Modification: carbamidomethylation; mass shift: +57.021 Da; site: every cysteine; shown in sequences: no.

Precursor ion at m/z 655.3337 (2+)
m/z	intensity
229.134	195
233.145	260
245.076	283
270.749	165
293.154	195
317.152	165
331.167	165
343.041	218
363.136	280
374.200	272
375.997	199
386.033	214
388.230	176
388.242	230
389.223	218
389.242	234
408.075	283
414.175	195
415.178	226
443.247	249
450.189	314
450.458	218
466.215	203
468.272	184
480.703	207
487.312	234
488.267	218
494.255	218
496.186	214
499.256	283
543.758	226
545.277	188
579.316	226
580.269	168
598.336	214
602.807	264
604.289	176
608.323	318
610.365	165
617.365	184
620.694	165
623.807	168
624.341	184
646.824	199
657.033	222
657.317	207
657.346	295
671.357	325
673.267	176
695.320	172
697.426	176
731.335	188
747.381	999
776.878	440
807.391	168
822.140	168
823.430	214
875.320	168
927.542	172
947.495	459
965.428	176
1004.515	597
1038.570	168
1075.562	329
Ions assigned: {"y_7²⁺": 374.20, "y_4": 388.23, "b_5": 450.19, "y_10-NH3²⁺": 494.26, "b_6-H2O": 545.28, "y_6-H2O": 598.34, "y_12-H2O²⁺": 602.81, "precursor-NH3²⁺": 646.82, "y_7": 747.38, "y_9": 947.50, "y_10": 1004.52, "y_11": 1075.56}
Proposed peptide: SFAGSLMEVGVGR
Conf.: 99%
Modified residues: none
Calculated monoisotopic mass: 1308.6496 Da
Precursor error: +2.5 ppm
Intensity explained: 28%
Bond coverage: 6 of 12
Organism: Brucella abortus
Observed mass: 1308.653 Da
Order not fixed by the main ion series: S1-F2, M7-V9, G10-R13

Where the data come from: The sample was taken from Brucella abortus. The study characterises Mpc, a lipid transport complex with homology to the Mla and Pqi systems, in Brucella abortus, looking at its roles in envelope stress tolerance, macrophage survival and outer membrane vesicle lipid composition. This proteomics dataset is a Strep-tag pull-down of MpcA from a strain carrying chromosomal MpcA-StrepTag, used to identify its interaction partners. The digestion used trypsin. Mass spectrometer: timsTOF Pro.